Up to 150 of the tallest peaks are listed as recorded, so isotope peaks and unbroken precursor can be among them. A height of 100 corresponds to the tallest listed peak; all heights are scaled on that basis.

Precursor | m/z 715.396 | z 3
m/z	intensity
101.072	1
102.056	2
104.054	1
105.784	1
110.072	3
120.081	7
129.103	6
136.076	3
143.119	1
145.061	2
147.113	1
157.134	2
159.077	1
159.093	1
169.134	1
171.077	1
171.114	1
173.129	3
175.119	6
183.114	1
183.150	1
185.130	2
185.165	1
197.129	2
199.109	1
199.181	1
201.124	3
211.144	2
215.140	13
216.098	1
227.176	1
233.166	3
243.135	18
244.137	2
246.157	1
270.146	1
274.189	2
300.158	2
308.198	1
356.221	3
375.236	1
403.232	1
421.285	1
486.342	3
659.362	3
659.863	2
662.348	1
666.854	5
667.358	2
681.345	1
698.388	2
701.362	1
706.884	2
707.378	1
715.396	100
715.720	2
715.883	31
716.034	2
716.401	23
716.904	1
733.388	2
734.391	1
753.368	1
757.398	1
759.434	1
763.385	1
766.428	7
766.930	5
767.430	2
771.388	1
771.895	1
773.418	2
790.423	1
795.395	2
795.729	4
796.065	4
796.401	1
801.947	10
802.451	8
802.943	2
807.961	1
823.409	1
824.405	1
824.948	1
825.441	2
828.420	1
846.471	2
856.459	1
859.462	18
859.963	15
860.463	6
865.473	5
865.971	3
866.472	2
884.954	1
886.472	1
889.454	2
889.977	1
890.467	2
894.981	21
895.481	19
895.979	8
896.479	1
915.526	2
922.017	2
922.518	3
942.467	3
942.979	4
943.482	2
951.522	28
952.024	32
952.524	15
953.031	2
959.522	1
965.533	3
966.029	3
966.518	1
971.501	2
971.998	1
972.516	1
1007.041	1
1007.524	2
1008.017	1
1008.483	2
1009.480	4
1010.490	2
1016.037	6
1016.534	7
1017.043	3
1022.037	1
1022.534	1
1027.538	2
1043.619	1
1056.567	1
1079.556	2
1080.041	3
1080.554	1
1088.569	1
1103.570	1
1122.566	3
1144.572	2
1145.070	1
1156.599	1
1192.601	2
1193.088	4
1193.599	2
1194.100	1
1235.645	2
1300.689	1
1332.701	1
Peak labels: y1+ +R = 175.119; y3+ +SI = 375.236; y6+ +TGE = 662.348; y7+ +A = 733.388; y8+ +I = 846.471; y12++ = 659.362; y14++ +TL = 766.428; y15++ +A = 801.947; y16++ +D = 859.462; y17++ +A = 894.981; y18++ +L = 951.522; y19++ +E = 1016.037; b2+ +LE = 243.135; b3+ +L = 356.221; y12-NH3+ = 1300.689; y17-NH3++ = 886.472; y19-H2O++ = 1007.041; y19-NH3++ = 1007.524; a2+ = 215.140; precursor+++ = 715.396; internal LA-CO = 157.134; internal TG = 159.077; internal LS-CO = 173.129; internal LS-H2O = 183.114; internal LA = 185.130; internal LS = 201.124; internal LAD = 300.158; imm(E) = 102.056; b2+ 13C = 244.137; y12++ 13C = 659.863; y7+ 13C = 734.391; y14++ 13C = 766.930; y14++ 13C2 = 767.430; y15++ 13C = 802.451; y16++ 13C = 859.963; y16++ 13C2 = 860.463; y17++ 13C = 895.481; y17++ 13C2 = 895.979; y17++ 13C3 = 896.479; y18++ 13C = 952.024; y18++ 13C2 = 952.524; y18++ 13C3 = 953.031; y19-NH3++ 13C = 1008.017; y19++ 13C = 1016.534; y19++ 13C2 = 1017.043
Assignment: LELADATLSLRDIATGESIR [99%]
Modified residues: none
Matched intensity: 62%
Bond coverage: 12 of 19
Observed mass: 2143.166 Da
Residues the ladder does not order: T7-L8, S9-D12, T15-E17, S18-I19

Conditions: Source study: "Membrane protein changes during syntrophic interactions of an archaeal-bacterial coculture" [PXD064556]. Species listed for the study: Nitratidesulfovibrio vulgaris str. Hildenborough and Methanococcus maripaludis S2. Sample details: material: whole cells; medium: CCMA medium, anaerobic, 37 °C; time: stationary phase. For digestion, trypsin was used. Fragmentation: HCD; instrument: Orbitrap Exploris 480.